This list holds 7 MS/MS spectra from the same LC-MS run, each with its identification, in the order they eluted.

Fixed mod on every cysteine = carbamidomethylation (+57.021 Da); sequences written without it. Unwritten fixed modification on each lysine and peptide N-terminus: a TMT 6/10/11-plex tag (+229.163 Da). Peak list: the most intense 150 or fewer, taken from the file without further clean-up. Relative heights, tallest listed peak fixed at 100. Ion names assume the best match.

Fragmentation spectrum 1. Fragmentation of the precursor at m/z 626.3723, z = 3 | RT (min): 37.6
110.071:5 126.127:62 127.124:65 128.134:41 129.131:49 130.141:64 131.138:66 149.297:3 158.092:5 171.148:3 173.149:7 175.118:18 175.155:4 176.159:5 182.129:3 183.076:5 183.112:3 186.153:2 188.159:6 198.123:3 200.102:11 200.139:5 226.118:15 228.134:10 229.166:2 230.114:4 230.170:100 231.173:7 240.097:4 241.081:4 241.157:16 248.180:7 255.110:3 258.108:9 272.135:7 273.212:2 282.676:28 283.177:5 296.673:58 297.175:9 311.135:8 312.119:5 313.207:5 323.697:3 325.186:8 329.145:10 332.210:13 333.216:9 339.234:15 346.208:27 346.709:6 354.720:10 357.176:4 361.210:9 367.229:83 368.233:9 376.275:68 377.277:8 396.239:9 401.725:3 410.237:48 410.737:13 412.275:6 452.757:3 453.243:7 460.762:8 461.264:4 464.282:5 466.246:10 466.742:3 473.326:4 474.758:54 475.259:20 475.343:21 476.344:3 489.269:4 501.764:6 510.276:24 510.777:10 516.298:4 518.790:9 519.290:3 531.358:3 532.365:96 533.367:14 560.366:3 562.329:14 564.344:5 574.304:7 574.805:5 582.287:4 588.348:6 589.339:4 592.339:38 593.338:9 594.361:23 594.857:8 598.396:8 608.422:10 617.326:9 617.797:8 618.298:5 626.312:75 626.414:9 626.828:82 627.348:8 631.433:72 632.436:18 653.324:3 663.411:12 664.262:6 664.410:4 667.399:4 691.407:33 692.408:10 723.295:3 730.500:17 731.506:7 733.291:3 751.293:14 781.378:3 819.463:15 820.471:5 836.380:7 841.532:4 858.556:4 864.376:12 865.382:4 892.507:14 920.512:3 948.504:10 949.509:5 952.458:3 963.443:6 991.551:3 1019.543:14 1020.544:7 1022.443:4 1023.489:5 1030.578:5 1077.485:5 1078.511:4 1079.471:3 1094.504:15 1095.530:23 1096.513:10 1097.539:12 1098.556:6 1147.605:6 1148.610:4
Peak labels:
Imm-H	110.071
reporter	126.127
reporter	127.124
reporter	128.134
reporter	129.131
reporter	130.141
reporter	131.138
int PQ-CO	198.123
int AQ	200.102
int QV-CO	200.139
int PQ	226.118
int QV	228.134
int QE-CO	230.114
intact tag	230.170
intact tag iso1	231.173
int QE-H2O	240.097
int QE	258.108
b3++	296.673
b3++ iso1	297.175
int QEA-H2O	311.135
int PQV	325.186
int QEA	329.145
a1	339.234
b4++	346.208
b4++ iso1	346.709
int VQE	357.176
b1	367.229
b1 iso1	368.233
y1	376.275
y1 iso1	377.277
b5-NH3++	401.725
b5++	410.237
b5++ iso1	410.737
int PQVQ	453.243
b2	464.282
b6-NH3++	466.246
b6++	474.758
b6++ iso1	475.259
y2	475.343
y2 iso1	476.344
b7-NH3++	501.764
b7++	510.276
b7++ iso1	510.777
y3	532.365
y3 iso1	533.367
a3	564.344
b8++	574.304
b8++ iso1	574.805
int PQVQE	582.287
b3	592.339
b3 iso1	593.338
y4	631.433
y4 iso1	632.436
int PQVQEA	653.324
a4	663.411
a4 iso1	664.410
b4	691.407
b4 iso1	692.408
y5	730.500
y5 iso1	731.506
b5	819.463
b5 iso1	820.471
y6-NH3	841.532
y6	858.556
a6	920.512
b6	948.504
b6 iso1	949.509
a7	991.551
b7	1019.543
b7 iso1	1020.544
b8	1147.605
b8 iso1	1148.610
Likeliest peptide: HPQVQEAQVVGVK (secure)

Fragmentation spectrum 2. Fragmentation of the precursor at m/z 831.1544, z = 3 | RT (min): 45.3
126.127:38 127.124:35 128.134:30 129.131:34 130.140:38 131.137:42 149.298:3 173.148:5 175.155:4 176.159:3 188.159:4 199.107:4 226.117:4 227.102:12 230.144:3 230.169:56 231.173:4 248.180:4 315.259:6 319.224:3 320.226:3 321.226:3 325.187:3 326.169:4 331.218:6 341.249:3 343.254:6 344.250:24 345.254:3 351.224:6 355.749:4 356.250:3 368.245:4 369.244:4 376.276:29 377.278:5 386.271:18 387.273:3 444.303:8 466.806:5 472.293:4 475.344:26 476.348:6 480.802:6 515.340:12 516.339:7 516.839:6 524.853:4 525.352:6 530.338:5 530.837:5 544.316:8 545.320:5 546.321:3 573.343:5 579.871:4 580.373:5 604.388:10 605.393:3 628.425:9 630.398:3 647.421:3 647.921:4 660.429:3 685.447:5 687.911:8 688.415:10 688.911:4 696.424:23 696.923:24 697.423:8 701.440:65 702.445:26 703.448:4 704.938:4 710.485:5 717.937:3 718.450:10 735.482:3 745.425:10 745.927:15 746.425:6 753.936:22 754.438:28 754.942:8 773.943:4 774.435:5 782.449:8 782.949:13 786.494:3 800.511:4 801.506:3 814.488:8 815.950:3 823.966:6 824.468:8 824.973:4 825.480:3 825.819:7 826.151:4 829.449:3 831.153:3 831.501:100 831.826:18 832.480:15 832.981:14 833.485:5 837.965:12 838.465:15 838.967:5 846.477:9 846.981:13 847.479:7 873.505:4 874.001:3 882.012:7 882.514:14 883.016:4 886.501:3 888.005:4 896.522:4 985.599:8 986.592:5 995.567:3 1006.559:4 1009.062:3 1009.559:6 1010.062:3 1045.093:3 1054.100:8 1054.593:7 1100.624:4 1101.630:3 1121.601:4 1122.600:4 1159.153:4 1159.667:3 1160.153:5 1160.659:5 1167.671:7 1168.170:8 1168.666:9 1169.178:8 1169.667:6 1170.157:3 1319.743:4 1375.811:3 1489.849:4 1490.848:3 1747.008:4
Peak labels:
reporter	126.127
reporter	127.124
reporter	128.134
reporter	129.131
reporter	130.140
reporter	131.137
intact tag	230.169
intact tag iso1	231.173
int PQV	325.187
int VPE	326.169
y4++	351.224
b4-NH3++	368.245
y1	376.276
y1 iso1	377.278
b1	386.271
b1 iso1	387.273
y2	475.344
y2 iso1	476.348
b6-NH3++	480.802
b7-NH3++	530.338
b7-NH3++ iso1	530.837
b8-NH3++	579.871
b8-NH3++ iso1	580.373
y3	604.388
y3 iso1	605.393
b9-NH3++	630.398
b10-NH3++	687.911
b10-NH3++ iso1	688.415
b10-NH3++ iso2	688.911
b10++	696.424
b10++ iso1	696.923
b10++ iso2	697.423
y4	701.440
y4 iso1	702.445
y4 iso2	703.448
b4-NH3	735.482
b11-NH3++	745.425
b11-NH3++ iso1	745.927
b11-NH3++ iso2	746.425
b11++	753.936
b11++ iso1	754.438
b11++ iso2	754.942
b12-NH3++	773.943
b12++	782.449
b12++ iso1	782.949
y5	800.511
p+++	831.153
b13-NH3++	837.965
b13-NH3++ iso1	838.465
b13-NH3++ iso2	838.967
b13++	846.477
b13++ iso1	846.981
b13++ iso2	847.479
y7	985.599
b16++	1009.062
b16++ iso1	1009.559
b16++ iso2	1010.062
y17-NH3++	1045.093
y8	1100.624
y8 iso1	1101.630
b11-NH3	1489.849
b11-NH3 iso1	1490.848
Likeliest peptide: RPLRPQVVTDDGQVPEVK (secure)

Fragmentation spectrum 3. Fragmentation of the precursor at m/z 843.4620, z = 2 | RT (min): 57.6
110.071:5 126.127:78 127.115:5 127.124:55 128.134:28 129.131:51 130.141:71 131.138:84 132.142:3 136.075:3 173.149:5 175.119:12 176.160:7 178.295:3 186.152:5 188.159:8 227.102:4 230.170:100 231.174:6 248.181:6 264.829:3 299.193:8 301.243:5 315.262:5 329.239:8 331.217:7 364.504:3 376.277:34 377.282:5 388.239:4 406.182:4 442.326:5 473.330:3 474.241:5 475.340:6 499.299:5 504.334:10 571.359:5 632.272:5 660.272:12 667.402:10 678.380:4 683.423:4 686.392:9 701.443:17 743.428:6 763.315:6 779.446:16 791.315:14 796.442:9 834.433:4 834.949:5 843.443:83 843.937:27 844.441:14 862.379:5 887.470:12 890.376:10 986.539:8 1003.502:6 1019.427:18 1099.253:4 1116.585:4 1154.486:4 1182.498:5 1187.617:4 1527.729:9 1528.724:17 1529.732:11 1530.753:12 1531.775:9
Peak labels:
reporter	126.127
reporter	127.124
reporter	128.134
reporter	129.131
reporter	130.141
reporter	131.138
reporter iso1	132.142
y1	175.119
intact tag	230.170
intact tag iso1	231.174
b1	331.217
b2	388.239
a3	473.330
y4	499.299
y6	683.423
b5	743.428
p-NH3++	834.949
b7	1003.502
b8	1116.585
b9	1187.617
Likeliest peptide: TGLQNMELAPVQR (probable)

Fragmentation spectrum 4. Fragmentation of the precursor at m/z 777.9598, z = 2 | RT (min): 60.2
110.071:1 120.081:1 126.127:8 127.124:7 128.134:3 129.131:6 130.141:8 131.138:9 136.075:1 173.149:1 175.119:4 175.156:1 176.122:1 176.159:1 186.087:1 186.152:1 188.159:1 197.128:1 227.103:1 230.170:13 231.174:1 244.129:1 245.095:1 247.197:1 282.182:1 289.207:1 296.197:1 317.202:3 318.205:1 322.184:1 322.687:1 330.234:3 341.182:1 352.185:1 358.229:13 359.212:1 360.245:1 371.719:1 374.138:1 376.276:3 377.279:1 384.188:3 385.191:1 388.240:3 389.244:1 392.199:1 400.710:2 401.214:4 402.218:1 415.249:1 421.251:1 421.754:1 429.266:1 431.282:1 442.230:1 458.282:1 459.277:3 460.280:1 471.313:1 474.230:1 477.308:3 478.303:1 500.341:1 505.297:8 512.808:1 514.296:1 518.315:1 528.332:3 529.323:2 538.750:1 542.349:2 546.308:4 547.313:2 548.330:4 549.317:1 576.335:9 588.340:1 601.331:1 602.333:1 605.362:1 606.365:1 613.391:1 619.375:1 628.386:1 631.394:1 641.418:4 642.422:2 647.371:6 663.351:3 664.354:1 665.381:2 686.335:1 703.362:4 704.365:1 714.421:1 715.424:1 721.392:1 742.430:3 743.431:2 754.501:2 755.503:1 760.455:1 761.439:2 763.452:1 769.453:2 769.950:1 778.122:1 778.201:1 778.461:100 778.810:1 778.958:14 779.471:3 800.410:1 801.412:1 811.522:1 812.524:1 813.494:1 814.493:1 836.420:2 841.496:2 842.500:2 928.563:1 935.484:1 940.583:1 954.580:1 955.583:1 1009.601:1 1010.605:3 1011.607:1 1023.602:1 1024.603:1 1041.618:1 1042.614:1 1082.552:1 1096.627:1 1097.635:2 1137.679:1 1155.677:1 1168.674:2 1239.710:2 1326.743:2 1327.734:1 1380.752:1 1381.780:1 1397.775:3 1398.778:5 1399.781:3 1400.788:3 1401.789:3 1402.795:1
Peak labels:
reporter	126.127
reporter	127.124
reporter	128.134
reporter	129.131
reporter	130.141
reporter	131.138
y1	175.119
y1 iso1	176.122
intact tag	230.170
intact tag iso1	231.174
a1	289.207
int PVV	296.197
b1	317.202
b1 iso1	318.205
a2	360.245
y3-NH3	384.188
y3-NH3 iso1	385.191
b2	388.240
b2 iso1	389.244
y3	401.214
y3 iso1	402.218
a3	431.282
b3	459.277
b3 iso1	460.280
y4	514.296
a4	518.315
b4	546.308
b4 iso1	547.313
y5	601.331
y5 iso1	602.333
y6	714.421
y6 iso1	715.424
b6	742.430
b6 iso1	743.431
p-NH3++	769.453
p-NH3++ iso1	769.950
b7	841.496
b8	954.580
b8 iso1	955.583
y9	1009.601
b9-H2O	1023.602
b9	1041.618
y10	1096.627
Likeliest peptide: SAASPVVISIPER (secure)

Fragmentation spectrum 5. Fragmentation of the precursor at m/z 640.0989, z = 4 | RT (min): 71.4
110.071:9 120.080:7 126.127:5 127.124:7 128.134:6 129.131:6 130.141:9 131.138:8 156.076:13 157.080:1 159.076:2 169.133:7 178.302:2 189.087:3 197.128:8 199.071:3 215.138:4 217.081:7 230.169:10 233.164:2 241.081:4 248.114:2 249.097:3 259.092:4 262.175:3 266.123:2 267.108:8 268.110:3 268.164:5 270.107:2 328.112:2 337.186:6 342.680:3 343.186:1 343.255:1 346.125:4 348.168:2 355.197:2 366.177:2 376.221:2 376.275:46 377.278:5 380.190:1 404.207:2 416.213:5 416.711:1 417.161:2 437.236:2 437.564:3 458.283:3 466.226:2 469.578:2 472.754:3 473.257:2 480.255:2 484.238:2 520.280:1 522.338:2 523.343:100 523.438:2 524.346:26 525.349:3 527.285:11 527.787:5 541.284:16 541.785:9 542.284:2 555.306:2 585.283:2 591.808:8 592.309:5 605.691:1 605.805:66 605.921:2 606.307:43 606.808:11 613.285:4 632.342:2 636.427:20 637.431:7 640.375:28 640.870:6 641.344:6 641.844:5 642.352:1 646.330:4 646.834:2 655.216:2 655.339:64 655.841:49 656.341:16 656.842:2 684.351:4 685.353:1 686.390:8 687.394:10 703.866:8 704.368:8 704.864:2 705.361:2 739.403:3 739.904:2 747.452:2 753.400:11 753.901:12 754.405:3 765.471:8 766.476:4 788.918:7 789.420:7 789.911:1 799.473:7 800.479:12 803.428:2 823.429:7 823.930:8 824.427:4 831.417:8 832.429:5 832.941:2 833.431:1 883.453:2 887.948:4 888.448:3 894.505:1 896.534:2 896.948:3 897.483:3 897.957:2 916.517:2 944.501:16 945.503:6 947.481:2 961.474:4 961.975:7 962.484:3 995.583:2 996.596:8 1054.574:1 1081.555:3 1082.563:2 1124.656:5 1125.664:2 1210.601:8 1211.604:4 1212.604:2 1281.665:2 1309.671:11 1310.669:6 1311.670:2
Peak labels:
Imm-H	110.071
Imm-F	120.080
reporter	126.127
reporter	127.124
reporter	128.134
reporter	129.131
reporter	130.141
reporter	131.138
int AS	159.076
int VP-CO	169.133
int SE-CO	189.087
int VP	197.128
int SE-H2O	199.071
int SE	217.081
intact tag	230.169
int EE-H2O	241.081
int HE-H2O	249.097
int EE	259.092
y2++	262.175
int HE	267.108
int HE iso1	268.110
int PVA	268.164
int SEE-H2O	328.112
b4++	342.680
int SEE	346.125
int HEV-H2O	348.168
int PVAS	355.197
int HEV	366.177
y1	376.275
y1 iso1	377.278
int LHE	380.190
b8+++	404.207
b5++	416.213
b5++ iso1	416.711
int ASEE	417.161
b10+++	469.578
b6++	472.754
b6++ iso1	473.257
int PVASE	484.238
y2	523.343
y2 iso1	524.346
y2 iso2	525.349
b7++	541.284
b7++ iso1	541.785
b7++ iso2	542.284
b3	555.306
b8++	605.805
b8++ iso1	606.307
b8++ iso2	606.808
int PVASEE	613.285
y3	636.427
y3 iso1	637.431
b9-H2O++	646.330
b9-H2O++ iso1	646.834
b9++	655.339
b9++ iso1	655.841
b9++ iso2	656.341
b9++ iso3	656.842
b4	684.351
b4 iso1	685.353
b10++	703.866
b10++ iso1	704.368
b10++ iso2	704.864
b10++ iso3	705.361
y4-H2O	747.452
b11++	753.400
b11++ iso1	753.901
b11++ iso2	754.405
y4	765.471
y4 iso1	766.476
b12++	788.918
b12++ iso1	789.420
a5	803.428
b13-H2O++	823.429
b13-H2O++ iso1	823.930
b13-H2O++ iso2	824.427
b5	831.417
b14-H2O++	887.948
b14-H2O++ iso1	888.448
y5	894.505
b14++	896.948
b6	944.501
b6 iso1	945.503
b15++	961.474
b15++ iso1	961.975
b15++ iso2	962.484
b7	1081.555
b7 iso1	1082.563
b8	1210.601
b8 iso1	1211.604
b8 iso2	1212.604
b9	1309.671
b9 iso1	1310.669
b9 iso2	1311.670
Likeliest peptide: STHEFLHEVPVASEEIFK (secure)

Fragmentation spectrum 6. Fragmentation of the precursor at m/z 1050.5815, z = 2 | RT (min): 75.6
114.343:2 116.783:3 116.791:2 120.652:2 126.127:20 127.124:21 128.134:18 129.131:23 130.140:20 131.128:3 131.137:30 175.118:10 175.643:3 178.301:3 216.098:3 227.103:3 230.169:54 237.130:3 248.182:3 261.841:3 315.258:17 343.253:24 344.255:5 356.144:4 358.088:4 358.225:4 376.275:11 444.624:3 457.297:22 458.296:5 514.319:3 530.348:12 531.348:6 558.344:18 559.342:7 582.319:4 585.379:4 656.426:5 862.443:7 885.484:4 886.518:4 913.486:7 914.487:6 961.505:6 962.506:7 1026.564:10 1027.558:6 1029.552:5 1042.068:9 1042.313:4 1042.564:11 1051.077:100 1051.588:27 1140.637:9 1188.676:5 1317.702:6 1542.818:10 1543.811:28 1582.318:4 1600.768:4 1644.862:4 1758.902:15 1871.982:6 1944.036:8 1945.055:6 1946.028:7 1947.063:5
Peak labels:
reporter	126.127
reporter	127.124
reporter	128.134
reporter	129.131
reporter	130.140
reporter	131.137
y1	175.118
int AGS	216.098
intact tag	230.169
a1	315.258
b1	343.253
b1 iso1	344.255
int PEE	356.144
b2	457.297
b2 iso1	458.296
a3	530.348
a3 iso1	531.348
b3	558.344
b3 iso1	559.342
y9	862.443
a6	885.484
b6	913.486
b6 iso1	914.487
y10	961.505
b7	1026.564
b7 iso1	1027.558
p-NH3++	1042.068
p-NH3++ iso1	1042.564
y15	1542.818
Likeliest peptide: LNTPEELIVAGSQSGSIR (probable)

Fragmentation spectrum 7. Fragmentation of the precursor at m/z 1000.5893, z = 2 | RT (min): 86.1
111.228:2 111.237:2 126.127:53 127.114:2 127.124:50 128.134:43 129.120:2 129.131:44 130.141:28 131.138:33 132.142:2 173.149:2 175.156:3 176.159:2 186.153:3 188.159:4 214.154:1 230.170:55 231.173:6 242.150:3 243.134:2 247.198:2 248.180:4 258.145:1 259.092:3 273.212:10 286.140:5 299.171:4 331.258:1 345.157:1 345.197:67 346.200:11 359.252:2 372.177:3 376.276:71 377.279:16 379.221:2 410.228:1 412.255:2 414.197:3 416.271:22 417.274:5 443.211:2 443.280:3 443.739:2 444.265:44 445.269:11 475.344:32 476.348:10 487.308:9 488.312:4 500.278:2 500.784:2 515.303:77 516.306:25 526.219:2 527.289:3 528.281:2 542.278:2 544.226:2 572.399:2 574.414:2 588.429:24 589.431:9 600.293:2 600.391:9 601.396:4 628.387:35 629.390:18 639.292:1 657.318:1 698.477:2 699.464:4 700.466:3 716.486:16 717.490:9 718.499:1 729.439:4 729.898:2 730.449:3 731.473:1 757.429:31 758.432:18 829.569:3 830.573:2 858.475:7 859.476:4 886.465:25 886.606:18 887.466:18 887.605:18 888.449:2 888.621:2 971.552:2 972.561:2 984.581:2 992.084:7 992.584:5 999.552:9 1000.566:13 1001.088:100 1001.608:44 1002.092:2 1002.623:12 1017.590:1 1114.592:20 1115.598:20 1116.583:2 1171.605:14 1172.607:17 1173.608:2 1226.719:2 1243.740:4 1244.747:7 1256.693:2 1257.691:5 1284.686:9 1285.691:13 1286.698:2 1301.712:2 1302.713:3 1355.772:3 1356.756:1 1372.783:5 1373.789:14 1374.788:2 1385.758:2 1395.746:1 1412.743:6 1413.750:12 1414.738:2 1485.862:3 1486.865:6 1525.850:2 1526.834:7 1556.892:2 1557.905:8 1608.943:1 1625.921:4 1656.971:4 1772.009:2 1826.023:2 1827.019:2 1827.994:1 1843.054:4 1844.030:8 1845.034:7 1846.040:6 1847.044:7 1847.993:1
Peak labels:
reporter	126.127
reporter	127.124
reporter	128.134
reporter	129.131
reporter	130.141
reporter	131.138
reporter iso1	132.142
int LQ-CO	214.154
intact tag	230.170
intact tag iso1	231.173
int LQ	242.150
int IE	243.134
int EE	259.092
int IDG	286.140
int GLQ	299.171
b1	345.197
b1 iso1	346.200
y1-NH3	359.252
int IEE	372.177
y1	376.276
y1 iso1	377.279
int GLQL	412.255
int DGLQ	414.197
a2	416.271
a2 iso1	417.274
int AIEE	443.211
b2	444.265
b2 iso1	445.269
y2	475.344
y2 iso1	476.348
a3	487.308
a3 iso1	488.312
b3	515.303
b3 iso1	516.306
y3	588.429
y3 iso1	589.431
a4	600.391
a4 iso1	601.396
b4	628.387
b4 iso1	629.390
y4-H2O	698.477
y4-NH3	699.464
y4-NH3 iso1	700.466
y4	716.486
y4 iso1	717.490
y4 iso2	718.499
b5	757.429
b5 iso1	758.432
y5	829.569
y5 iso1	830.573
a6	858.475
a6 iso1	859.476
b6	886.465
b6 iso1	887.466
b8	1114.592
b8 iso1	1115.598
b9	1171.605
b9 iso1	1172.607
b9 iso2	1173.608
y9-NH3	1226.719
y9	1243.740
a10	1256.693
b10	1284.686
b10 iso1	1285.691
b10 iso2	1286.698
y10-NH3	1355.772
y10	1372.783
b11	1412.743
y11	1485.862
Likeliest peptide: DVAIEEIDGLQLVK (secure)

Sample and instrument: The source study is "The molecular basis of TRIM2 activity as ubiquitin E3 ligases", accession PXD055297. The study covers Homo sapiens and Mus musculus. Sample details: method: TMT isobaric labelling, high pH reversed-phase fractionation, nanoLC-MS/MS DDA; fraction: fraction 11. enzyme=trypsin. Note that fragmentation was by HCD.